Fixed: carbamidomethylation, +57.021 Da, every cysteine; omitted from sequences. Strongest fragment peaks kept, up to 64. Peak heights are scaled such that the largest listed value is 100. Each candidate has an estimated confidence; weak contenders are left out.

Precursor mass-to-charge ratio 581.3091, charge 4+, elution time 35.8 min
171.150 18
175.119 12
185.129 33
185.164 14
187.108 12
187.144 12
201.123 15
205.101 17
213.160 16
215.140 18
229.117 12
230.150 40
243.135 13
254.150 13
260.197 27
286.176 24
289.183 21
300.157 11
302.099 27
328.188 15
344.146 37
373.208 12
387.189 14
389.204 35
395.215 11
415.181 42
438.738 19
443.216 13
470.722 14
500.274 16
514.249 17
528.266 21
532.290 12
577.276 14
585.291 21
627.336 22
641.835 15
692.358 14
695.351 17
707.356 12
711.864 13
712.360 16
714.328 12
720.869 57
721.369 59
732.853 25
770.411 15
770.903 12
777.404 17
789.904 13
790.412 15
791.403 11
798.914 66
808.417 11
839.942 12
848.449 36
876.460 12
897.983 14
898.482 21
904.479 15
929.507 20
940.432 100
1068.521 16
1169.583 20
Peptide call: LADDIVVGVGTITKPEHCAQAK 99%
PTMs: only the fixed ones
Chemical formula: C100H168N28O33S
Precursor error: +1.0 ppm
Matched intensity: 70%
Measured neutral mass: 2321.207 Da
Peptide ends: one end was not made by the enzyme
Order not shown by the fragments: L1-A2, P15-E16, C18-K22
Fragment ions:
- y5, 577.276
- y6, 714.328
- y8, 940.432
- y8 2+, 470.722
- y9, 1068.521
- y10, 1169.583
- y10 2+, 585.291
- y11 2+, 641.835
- y12 2+, 692.358
- y13 2+, 720.869
- y14 2+, 770.411
- y15 2+, 798.914
- y16 2+, 848.449
- y17 2+, 897.983
- b2, 185.129
- b3, 300.157
- b4, 415.181
- b5, 528.266
- b6, 627.336
- y2-NH3, 201.123
- y13-H2O 2+, 711.864
- y13-NH3 2+, 712.360
- y15-H2O 2+, 789.904
- y16-NH3 2+, 839.942
- a4, 387.189
- a5, 500.274
- internal IV-CO, 185.164
- internal TI-CO, 187.144
- internal IV, 213.160
- internal TI, 215.140
- internal DI, 229.117
- internal TK, 230.150
- internal ADD, 302.099
- internal DIV, 328.188
- internal DDI, 344.146
- internal GTIT, 373.208
- internal DDIV, 443.216
- y13 2+ iso1, 721.369
- y15-H2O 2+ iso1, 790.412
- y17 2+ iso1, 898.482

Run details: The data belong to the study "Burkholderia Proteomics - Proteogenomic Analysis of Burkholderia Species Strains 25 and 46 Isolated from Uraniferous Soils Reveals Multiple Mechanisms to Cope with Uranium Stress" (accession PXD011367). The origin of the sample is Burkholderia sp. H5.7(2011). Sample conditions: strain: SRS-46; genome: SAMN08567954; material: cells; treatment: uranyl nitrate; dose: 1000 µM uranium; time: 1 day; medium: 4 M medium with 0.04% yeast extract. The sample was digested using trypsin. Spectra were acquired on Q Exactive.